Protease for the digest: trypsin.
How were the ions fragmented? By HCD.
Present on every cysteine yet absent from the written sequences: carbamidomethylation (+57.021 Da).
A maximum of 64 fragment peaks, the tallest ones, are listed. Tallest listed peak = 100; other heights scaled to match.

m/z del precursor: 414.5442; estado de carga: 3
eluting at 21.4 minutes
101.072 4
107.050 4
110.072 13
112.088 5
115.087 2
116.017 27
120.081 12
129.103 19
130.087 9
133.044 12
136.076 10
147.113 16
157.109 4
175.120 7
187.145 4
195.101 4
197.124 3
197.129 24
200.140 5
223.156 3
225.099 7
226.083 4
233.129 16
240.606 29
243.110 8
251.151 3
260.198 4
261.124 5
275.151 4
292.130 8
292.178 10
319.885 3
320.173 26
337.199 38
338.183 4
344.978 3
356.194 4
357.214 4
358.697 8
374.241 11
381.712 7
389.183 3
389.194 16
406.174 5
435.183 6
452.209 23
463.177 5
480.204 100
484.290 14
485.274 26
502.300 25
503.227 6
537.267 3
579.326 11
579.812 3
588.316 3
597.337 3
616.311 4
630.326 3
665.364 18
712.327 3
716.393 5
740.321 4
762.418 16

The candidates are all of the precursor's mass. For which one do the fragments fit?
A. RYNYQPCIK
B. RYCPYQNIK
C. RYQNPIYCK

Best fit: B
b and y ions matched in the spectrum: 3 for A, 11 for B and 2 for C.

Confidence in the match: 99%
Peak annotations: 101.072 Imm-Q; 112.088 Imm-R-NH3; 129.103 y_1-H2O; 130.087 y_1-NH3; 133.044 Imm-C(cam); 136.076 Imm-Y; 147.113 y_1; 233.129 internal PY-CO; 240.606 b_3++; 243.110 internal QN; 260.198 y_2; 261.124 internal PY; 292.130 internal YQ; 292.178 a_2; 320.173 b_2; 356.194 internal QNI; 357.214 y_3-NH3; 374.241 y_3; 381.712 y_6++; 389.183 internal PYQ; 406.174 internal YQN; 452.209 a_3; 463.177 b_3-NH3; 480.204 b_3; 484.290 y_4-H2O; 485.274 y_4-NH3; 502.300 y_4; 503.227 internal PYQN; 616.311 internal PYQNI; 665.364 y_5; 712.327 a_5; 740.321 b_5; 762.418 y_6